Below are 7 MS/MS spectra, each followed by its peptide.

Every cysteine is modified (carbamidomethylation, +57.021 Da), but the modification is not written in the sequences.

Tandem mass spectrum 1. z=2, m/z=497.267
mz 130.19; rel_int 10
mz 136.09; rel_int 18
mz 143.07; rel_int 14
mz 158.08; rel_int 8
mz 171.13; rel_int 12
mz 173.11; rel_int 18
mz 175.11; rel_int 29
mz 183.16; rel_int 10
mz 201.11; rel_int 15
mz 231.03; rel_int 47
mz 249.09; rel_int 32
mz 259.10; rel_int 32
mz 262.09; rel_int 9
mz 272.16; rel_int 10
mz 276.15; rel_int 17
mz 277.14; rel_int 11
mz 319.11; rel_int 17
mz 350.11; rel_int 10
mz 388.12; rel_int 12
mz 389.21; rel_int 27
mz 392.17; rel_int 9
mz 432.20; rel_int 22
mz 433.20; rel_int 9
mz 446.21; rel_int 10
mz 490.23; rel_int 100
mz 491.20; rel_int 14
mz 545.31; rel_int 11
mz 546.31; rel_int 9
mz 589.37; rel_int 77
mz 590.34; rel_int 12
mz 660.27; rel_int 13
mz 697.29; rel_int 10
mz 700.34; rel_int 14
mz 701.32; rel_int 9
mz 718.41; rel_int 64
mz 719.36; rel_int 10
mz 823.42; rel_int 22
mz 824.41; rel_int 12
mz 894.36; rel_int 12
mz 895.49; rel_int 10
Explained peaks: 262.09 (y2 +DK), 319.11 (y3 +G), 432.20 (y4 +L), 545.31 (y5 +I), 660.27 (y6 +D), 823.42 (y7 +Y), 894.36 (y8 +A), 171.13 (b2 +VA), 143.07 (a2), 136.09 (Imm-Y), 824.41 (y7 iso1)
Proposed peptides:
1. VAYDILGDK 90%
Mods: none | Calculated mass: 992.5179 Da | Backbone bonds with an ion: 7 of 8 | Source protein: NAD/GMP synthase domain-containing protein (Tery_4689, Q10VS1) | Species: Trichodesmium erythraeum

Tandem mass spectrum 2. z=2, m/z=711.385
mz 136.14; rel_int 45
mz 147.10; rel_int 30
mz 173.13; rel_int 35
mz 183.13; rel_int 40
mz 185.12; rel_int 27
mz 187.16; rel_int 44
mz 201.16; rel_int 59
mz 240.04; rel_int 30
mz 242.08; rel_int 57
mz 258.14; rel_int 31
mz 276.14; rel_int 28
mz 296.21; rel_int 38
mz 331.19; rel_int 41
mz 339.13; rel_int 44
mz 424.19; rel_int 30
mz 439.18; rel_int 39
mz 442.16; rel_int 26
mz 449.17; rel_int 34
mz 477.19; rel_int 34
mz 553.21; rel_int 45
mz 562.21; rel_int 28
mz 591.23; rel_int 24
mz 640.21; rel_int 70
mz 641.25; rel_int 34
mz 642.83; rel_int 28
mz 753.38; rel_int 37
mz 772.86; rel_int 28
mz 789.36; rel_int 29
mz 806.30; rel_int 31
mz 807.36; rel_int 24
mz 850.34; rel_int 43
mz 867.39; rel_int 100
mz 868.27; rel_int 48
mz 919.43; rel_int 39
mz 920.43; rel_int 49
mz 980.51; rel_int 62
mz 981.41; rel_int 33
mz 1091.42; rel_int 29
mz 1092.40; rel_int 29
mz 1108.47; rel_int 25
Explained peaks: 147.10 (y1 +K), 276.14 (y2 +E), 439.18 (y3 +Y), 553.21 (y4 +N), 640.21 (y5 +S), 753.38 (y6 +L), 867.39 (y7 +N), 980.51 (y8 +I), 1108.47 (y9 +Q), 201.16 (b2 +VT), 442.16 (b4 +IQ), 1091.42 (y9-NH3), 183.13 (b2-H2O), 296.21 (b3-H2O), 424.19 (b4-H2O), 173.13 (a2), 136.14 (Imm-Y), 641.25 (y5 iso1), 868.27 (y7 iso1), 981.41 (y8 iso1)
Proposed peptides:
1. VTIQINLSNYEK 99%
Mods: none | Calculated mass: 1420.7562 Da | Backbone bonds with an ion: 10 of 11 | Source protein: Uncharacterized protein (Tery_2469, Q111Z5) | Species: Trichodesmium erythraeum

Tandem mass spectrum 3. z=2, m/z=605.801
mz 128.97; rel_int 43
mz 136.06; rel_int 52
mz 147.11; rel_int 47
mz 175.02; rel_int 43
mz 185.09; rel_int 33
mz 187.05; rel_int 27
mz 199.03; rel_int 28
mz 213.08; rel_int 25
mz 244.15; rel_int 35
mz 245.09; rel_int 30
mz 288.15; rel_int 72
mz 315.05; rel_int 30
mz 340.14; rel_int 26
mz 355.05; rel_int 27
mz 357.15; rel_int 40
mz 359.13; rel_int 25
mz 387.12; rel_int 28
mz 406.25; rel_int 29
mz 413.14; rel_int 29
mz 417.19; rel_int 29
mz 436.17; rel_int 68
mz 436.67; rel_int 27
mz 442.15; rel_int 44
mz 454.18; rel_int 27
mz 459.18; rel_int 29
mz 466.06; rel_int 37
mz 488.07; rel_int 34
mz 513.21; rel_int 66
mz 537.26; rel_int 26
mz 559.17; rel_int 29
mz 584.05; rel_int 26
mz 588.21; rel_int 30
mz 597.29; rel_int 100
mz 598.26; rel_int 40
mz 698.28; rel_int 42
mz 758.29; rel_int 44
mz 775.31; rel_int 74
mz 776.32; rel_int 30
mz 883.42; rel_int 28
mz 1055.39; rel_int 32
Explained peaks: 175.02 (y1 +R), 436.17 (y3 +NF), 698.28 (y5 +FD), 513.21 (b5), 775.31 (b7 +FD), 758.29 (b7-NH3), 128.97 (a1), 597.29 (parent-H2O(2+)), 776.32 (b7 iso1)
Proposed peptides:
1. RLGADFDNFR 90%
Mods: none | Calculated mass: 1209.5891 Da | Backbone bonds with an ion: 3 of 9 | Source protein: Protein GrpE (grpE, Q114R5) | Species: Trichodesmium erythraeum

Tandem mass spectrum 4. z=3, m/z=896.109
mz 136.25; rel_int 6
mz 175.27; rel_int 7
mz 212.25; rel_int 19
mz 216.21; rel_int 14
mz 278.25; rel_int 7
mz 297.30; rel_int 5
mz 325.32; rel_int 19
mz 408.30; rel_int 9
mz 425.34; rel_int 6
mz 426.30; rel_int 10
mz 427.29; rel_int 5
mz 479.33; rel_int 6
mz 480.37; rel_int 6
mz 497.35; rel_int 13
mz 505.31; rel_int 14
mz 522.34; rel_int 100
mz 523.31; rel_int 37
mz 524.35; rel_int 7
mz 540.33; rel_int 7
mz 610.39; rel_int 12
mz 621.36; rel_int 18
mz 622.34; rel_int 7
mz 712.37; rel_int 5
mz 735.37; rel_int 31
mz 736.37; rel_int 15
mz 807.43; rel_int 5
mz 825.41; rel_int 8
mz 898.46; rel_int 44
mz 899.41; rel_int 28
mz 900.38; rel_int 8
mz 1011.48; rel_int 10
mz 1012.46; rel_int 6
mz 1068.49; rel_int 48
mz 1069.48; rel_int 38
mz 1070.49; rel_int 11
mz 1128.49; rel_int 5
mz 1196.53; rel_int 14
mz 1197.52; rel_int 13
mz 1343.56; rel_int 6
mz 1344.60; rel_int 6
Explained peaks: 175.27 (y1 +R), 425.34 (y3 +SY), 522.34 (y4 +P), 621.36 (y5 +V), 735.37 (y6 +N), 898.46 (y7 +Y), 1011.48 (y8 +L), 1068.49 (y9 +G), 1196.53 (y10 +Q), 216.21 (b2 +SQ), 540.33 (b5 +PNI), 712.37 (b7 +TA), 825.41 (b8 +I), 408.30 (y3-NH3), 505.31 (y4-NH3), 807.43 (b8-H2O), 136.25 (Imm-Y), 523.31 (y4 iso1), 622.34 (y5 iso1), 736.37 (y6 iso1), 899.41 (y7 iso1), 1012.46 (y8 iso1), 1069.48 (y9 iso1)
Proposed peptides:
1. SQPNITAINTSTDFQGLYNVPSYR 99%
Mods: none | Calculated mass: 2685.3035 Da | Backbone bonds with an ion: 13 of 23 | Source protein: Photosystem II extrinsic protein O (Tery_3917, Q10XS5) | Species: Trichodesmium erythraeum

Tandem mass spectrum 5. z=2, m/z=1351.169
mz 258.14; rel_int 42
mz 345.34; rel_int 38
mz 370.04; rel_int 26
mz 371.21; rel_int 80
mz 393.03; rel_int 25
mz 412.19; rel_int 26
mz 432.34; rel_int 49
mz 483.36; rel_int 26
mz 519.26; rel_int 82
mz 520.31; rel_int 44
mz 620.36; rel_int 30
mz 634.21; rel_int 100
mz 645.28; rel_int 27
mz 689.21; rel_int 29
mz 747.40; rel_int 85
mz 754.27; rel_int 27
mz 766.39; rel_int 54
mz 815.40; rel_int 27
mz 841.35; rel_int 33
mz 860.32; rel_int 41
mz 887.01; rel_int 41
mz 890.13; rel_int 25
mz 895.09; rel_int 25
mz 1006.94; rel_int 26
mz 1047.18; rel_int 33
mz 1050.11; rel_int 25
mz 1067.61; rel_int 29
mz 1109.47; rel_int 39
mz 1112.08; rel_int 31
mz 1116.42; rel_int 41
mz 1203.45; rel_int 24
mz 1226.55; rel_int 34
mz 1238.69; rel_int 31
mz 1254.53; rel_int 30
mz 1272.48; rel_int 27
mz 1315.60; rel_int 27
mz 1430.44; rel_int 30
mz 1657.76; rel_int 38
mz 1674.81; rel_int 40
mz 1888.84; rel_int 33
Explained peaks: 345.34 (y3 +IGR), 432.34 (y4 +S), 519.26 (y5 +S), 634.21 (y6 +D), 747.40 (y7 +I), 860.32 (y8 +L), 1116.42 (y10 +QQ), 1315.60 (y12 +AQ), 1272.48 (b11), 1254.53 (b11-H2O)
Proposed peptides:
1. VESQLQETLDENAQQQLIDSSIGR 90%
Mods: none | Calculated mass: 2700.3202 Da | Backbone bonds with an ion: 9 of 23 | Source protein: ATP synthase subunit b (atpF, Q112Z4) | Species: Trichodesmium erythraeum

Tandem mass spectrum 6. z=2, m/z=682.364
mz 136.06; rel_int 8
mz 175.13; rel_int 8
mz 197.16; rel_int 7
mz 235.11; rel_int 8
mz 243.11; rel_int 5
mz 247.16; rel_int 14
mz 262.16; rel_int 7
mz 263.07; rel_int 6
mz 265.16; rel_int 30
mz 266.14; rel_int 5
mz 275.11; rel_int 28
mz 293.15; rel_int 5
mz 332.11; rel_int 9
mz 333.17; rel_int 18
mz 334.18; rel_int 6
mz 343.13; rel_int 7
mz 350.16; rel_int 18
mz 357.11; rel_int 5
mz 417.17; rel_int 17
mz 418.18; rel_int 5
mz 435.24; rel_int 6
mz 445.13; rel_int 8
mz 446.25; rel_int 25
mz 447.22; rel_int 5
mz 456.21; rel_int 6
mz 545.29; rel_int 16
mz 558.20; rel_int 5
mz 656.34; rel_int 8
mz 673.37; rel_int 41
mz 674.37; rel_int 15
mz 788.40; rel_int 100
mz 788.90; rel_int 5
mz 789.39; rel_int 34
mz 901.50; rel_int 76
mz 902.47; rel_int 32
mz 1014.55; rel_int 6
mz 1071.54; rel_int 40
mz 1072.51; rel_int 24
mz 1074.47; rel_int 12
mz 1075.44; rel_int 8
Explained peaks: 175.13 (y1 +R), 262.16 (y2 +S), 333.17 (y3 +A), 446.25 (y4 +L), 545.29 (y5 +V), 788.40 (y7 +DQ), 901.50 (y8 +I), 1071.54 (y10 +GL), 293.15 (b2 +EY), 350.16 (b3 +G), 656.34 (y6-NH3), 275.11 (b2-H2O), 332.11 (b3-H2O), 445.13 (b4-H2O), 558.20 (b5-H2O), 265.16 (a2), 435.24 (a4), 1074.47 (a10), 136.06 (Imm-Y), 447.22 (y4 iso1), 902.47 (y8 iso1), 1072.51 (y10 iso1)
Proposed peptides:
1. EYGLIDQVLASR 99%
Mods: none | Calculated mass: 1362.7143 Da | Backbone bonds with an ion: 9 of 11 | Source protein: ATP-dependent Clp protease proteolytic subunit (Tery_1246, Q116I1) | Species: Trichodesmium erythraeum

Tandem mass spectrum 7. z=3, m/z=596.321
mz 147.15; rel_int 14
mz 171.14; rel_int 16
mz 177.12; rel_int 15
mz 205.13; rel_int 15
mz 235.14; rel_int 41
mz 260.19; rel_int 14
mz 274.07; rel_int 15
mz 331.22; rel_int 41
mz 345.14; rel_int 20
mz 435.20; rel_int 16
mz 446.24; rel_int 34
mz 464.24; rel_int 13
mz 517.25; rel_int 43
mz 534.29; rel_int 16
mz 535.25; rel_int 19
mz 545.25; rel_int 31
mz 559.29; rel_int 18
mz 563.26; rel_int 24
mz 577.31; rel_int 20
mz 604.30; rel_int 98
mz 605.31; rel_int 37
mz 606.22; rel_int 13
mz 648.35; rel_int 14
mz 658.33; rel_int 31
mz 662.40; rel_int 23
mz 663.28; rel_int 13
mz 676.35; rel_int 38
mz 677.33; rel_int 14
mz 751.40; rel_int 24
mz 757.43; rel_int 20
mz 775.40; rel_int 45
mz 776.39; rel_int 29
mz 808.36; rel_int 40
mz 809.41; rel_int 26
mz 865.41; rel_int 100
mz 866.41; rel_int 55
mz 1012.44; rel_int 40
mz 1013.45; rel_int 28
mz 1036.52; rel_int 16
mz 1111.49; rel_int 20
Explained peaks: 147.15 (y1 +K), 260.19 (y2 +L), 331.22 (y3 +A), 446.24 (y4 +D), 517.25 (y5 +A), 604.30 (y6 +S), 751.40 (y7 +F), 808.36 (y8 +G), 865.41 (y9 +G), 1012.44 (y10 +F), 1111.49 (y11 +V), 171.14 (b2 +IG), 577.31 (b6), 676.35 (b7 +V), 775.40 (b8 +V), 1036.52 (b11 +FGG), 559.29 (b6-H2O), 658.33 (b7-H2O), 757.43 (b8-H2O), 662.40 (b14-H2O(2+)), 648.35 (a7), 605.31 (y6 iso1), 677.33 (b7 iso1), 776.39 (b8 iso1), 809.41 (y8 iso1), 866.41 (y9 iso1), 1013.45 (y10 iso1)
Proposed peptides:
1. IGAPHTVVFGGFSADALK 99%
Mods: none | Calculated mass: 1785.9414 Da | Backbone bonds with an ion: 13 of 17 | Source protein: Acetyl-coenzyme A synthetase (acsA, Q112I3) | Species: Trichodesmium erythraeum

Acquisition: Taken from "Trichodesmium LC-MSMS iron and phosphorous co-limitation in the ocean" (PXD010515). In terms of species, the sample is from Trichodesmium erythraeum IMS101. The sample: strain: IMS101. Digestion of the proteins employed trypsin. For these measurements the instrument was Orbitrap Fusion. Expect fragment mass errors of up to 0.5 m/z.